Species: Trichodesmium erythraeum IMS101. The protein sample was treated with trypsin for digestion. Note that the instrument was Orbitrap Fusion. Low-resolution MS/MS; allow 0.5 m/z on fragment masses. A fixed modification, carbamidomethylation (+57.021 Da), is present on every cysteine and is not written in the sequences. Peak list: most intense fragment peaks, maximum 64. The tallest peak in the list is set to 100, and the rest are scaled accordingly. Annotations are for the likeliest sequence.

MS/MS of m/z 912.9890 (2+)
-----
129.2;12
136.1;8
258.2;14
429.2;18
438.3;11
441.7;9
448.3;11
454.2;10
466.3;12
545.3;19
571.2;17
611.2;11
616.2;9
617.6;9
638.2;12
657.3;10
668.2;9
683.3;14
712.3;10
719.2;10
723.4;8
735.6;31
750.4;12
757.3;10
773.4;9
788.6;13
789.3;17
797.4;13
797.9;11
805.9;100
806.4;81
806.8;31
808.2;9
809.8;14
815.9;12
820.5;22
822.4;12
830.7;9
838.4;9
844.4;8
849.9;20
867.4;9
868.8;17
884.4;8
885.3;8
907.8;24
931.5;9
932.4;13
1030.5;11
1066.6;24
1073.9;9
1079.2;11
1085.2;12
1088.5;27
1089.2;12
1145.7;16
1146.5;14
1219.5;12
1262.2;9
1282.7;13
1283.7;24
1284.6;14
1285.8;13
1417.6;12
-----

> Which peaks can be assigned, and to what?
545.3 y5, 773.4 y7, 844.4 y8, 931.5 y9, 1030.5 y10, 1145.7 y11, 757.3 y15 2+, 805.9 y16 2+, 466.3 b5, 129.2 y1-H2O, 258.2 y2-NH3, 429.2 y4-NH3, 657.3 y6-NH3, 448.3 b5-H2O, 438.3 a5, 1146.5 y11 iso1

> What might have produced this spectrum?
1. LTPPGTIDVSAVEVNGQK | 99%